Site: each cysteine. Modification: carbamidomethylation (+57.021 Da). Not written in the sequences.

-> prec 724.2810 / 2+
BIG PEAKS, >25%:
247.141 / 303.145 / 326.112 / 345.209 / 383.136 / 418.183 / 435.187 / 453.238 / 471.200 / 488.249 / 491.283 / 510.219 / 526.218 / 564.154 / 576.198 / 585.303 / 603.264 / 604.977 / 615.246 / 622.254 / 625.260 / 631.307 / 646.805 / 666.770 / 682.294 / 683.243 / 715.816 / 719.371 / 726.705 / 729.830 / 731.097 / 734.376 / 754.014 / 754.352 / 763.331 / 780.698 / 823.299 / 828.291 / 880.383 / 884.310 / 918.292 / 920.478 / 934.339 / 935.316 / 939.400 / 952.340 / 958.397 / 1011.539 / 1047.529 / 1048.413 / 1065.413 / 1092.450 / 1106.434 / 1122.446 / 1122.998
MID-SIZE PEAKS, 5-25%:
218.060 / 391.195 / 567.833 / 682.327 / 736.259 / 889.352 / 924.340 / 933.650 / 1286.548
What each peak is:
  952.340 b8
  935.316 b8-NH3
  326.112 y2
  383.136 y3
  625.260 y5
  823.299 b7
  1122.446 b10
  435.187 b4
  1065.413 b9
  934.339 b8-H2O
  924.340 a8
Peptide: ASFENNCEIGCF (medium, 75%)
Measured neutral mass: 1446.547 Da

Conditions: The material is from Homo sapiens. Conditions of this sample: material: esophagogastric junction tissue. Proteins were cut into peptides with trypsin. MS instrument: autoflex.